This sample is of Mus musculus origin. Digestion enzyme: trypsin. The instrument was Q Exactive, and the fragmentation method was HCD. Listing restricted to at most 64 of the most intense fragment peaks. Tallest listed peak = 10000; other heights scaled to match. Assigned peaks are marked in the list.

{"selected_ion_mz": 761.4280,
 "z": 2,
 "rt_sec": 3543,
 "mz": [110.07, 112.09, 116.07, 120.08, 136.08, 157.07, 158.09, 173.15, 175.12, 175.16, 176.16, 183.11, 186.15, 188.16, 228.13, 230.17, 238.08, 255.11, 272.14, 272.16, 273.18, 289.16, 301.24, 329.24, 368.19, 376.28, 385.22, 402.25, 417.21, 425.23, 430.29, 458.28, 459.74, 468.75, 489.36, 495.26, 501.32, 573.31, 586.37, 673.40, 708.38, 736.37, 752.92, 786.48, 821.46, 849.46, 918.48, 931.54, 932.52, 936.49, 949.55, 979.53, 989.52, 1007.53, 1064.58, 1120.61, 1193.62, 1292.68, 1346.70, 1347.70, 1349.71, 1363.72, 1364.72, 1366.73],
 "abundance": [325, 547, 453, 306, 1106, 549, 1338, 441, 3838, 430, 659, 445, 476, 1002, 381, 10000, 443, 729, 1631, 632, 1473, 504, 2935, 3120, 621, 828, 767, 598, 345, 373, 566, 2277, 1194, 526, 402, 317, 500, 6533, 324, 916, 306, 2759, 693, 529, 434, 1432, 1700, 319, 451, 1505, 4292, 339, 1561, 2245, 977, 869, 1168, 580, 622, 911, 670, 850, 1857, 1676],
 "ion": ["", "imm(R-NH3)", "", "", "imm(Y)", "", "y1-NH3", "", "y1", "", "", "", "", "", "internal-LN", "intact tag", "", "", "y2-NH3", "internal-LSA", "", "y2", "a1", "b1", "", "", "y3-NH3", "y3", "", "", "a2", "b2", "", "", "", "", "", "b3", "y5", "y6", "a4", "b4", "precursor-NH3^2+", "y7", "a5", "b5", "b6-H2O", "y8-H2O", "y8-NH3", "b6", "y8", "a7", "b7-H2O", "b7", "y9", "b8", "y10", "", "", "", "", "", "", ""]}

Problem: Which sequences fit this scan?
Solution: [+229.1629]-VEDYLSAILNR, probability 99%

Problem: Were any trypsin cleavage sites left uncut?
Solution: None were missed.

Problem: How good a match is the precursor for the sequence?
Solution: Referenced to the computed m/z of 761.4274, the error is +0.9 ppm.

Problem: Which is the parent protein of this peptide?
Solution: Albumin (Alb, P07724), residues 473 to 483.